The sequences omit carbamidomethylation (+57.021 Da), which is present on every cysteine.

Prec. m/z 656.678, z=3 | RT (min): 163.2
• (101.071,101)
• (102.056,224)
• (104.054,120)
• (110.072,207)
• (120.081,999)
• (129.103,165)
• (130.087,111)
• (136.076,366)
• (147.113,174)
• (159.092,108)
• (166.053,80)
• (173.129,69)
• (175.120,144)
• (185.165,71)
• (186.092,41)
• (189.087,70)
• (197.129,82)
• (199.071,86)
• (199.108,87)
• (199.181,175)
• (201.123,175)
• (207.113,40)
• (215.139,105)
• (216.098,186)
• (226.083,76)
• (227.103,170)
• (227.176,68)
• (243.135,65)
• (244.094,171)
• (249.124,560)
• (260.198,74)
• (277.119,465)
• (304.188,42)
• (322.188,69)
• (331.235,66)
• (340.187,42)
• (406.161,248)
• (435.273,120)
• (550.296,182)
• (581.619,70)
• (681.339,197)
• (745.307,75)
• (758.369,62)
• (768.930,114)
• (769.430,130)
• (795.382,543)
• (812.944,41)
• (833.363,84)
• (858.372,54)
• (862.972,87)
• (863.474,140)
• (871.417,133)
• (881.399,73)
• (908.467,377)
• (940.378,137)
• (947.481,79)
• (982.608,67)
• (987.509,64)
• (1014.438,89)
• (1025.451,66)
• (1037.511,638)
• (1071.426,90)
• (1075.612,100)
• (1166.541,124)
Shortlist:
#1 NETSPNHLFQELQVAIK | 90%
Calculated mass: 1967.0112 Da
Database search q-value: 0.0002
Organism: Gallus gallus
Stretches of unproven order: N1-E2, T3-S4, P5-L8, F9-V14
Identified fragments: imm(F) 120.081 | imm(E) 102.056 | imm(H) 110.072 | a2 216.098 | y1 147.113 | b2 244.094 | y1-H2O 129.103 | y15^2+ iso1 863.474 | y13^2+ iso1 769.430 | y13^2+ 768.930 | y1-NH3 130.087 | imm(Q) 101.071 | y9 1075.612 | y15^2+ 862.972 | b2-H2O 226.083 | y2 260.198 | y3 331.235
Looks chimeric with: FEELNMDLFR (2+), giving y1 175.120 | b2 277.119 | y2 322.188 | b3 406.161 | y3 435.273 | y4 550.296 | y5 681.339 | y6 795.382 | y7 908.467 | y8 1037.511

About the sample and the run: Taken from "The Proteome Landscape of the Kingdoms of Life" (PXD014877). Recorded for this sample: organism: Gallus gallus; fraction: high-pH fraction 7. Cleavage enzyme: trypsin. Which instrument and fragmentation? Q Exactive and HCD.